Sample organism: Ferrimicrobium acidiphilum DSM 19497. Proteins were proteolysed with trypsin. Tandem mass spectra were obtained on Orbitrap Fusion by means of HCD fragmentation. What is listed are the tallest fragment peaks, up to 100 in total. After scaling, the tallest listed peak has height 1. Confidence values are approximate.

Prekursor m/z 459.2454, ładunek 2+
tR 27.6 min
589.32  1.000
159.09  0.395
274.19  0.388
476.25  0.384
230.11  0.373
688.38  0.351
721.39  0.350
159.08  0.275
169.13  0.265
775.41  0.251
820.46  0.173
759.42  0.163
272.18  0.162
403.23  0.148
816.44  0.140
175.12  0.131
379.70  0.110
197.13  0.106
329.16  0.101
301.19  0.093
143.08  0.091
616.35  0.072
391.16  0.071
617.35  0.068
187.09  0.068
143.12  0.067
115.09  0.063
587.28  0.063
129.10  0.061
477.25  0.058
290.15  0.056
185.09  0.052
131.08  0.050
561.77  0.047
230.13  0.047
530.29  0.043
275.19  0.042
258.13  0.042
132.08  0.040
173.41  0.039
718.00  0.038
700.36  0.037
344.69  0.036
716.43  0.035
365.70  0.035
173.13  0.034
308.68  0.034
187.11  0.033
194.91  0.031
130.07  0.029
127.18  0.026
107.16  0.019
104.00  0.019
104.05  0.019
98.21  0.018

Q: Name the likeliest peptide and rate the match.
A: TGAVWLDR
Match probability: 99%

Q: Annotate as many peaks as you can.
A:
175.12,y1
290.15,y2
403.23,y3
589.32,y4
688.38,y5
344.69,y5++
759.42,y6
816.44,y7
159.08,b2
230.11,b3
131.08,a2
159.09,immonium W

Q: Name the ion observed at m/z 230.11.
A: m/z 230.11 represents b3, namely the first 3 residues (TGA), charge 1+.

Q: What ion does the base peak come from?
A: For m/z 589.32, the assignment is y4: the last 4 residues (WLDR), charge 1+.

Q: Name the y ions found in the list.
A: y1, y2, y3, y4, y5, y6 and y7.

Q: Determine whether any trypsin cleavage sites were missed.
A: Count: 0.